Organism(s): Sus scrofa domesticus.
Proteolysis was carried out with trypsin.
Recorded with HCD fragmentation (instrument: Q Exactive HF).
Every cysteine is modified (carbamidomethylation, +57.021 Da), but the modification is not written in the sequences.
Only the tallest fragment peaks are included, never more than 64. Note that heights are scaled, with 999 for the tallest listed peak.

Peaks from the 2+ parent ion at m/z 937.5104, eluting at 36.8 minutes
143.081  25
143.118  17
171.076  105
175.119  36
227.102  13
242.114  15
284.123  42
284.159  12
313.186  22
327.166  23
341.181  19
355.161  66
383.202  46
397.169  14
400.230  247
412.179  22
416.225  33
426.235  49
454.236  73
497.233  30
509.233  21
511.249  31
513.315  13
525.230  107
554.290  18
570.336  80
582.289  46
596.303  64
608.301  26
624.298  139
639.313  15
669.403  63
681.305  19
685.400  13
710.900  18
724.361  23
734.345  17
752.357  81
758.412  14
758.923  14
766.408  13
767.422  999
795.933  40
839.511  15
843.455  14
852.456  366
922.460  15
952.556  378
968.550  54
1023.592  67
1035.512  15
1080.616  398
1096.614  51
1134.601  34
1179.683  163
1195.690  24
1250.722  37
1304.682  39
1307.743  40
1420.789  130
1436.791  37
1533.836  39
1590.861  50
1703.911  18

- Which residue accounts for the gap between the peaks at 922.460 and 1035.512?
  The peaks are 113.052 apart, matching proline (P) with oxidation with residue mass 113.048.

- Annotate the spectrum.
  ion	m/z
y(16)^2	767.422
y(11)	1080.616
y(9)	952.556
y(18)^2	852.456
y(3)	400.230
y(12)	1179.683
b(7)	624.298
y(15)	1420.789
int. P[+15.9949]GP[+15.9949]P[+15.9949]GA	525.230
int. P[+15.9949]G	171.076
y(5)	570.336
y(10)	1023.592
int. P[+15.9949]P[+15.9949]GA	355.161
a(7)	596.303
y(6)	669.403
y(17)	1590.861
y(3)-17	383.202
int. P[+15.9949]GP[+15.9949]	284.123
y(17)^2	795.933
y(14)	1307.743
b(15)	1304.682
y(16)	1533.836
y(13)	1250.722
y(1)	175.119
int. P[+15.9949]P[+15.9949]GAVG	511.249
int. P[+15.9949]G-28	143.081
a(4)	313.186
b(4)	341.181
y(15)^2	710.900
y(18)	1703.911
a(2)	143.118
y(8)	839.511
b(12)	1035.512
b(11)	922.460
int. P[+15.9949]GA	242.114
int. P[+15.9949]GP[+15.9949]P[+15.9949]	397.169
int. P[+15.9949]P[+15.9949]	227.102
y(4)	513.315
b(3)	284.159

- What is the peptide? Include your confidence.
  GLP[+15.9949]GP[+15.9949]P[+15.9949]GAVGAP[+15.9949]GIVGIPQR, fairly confident, 90%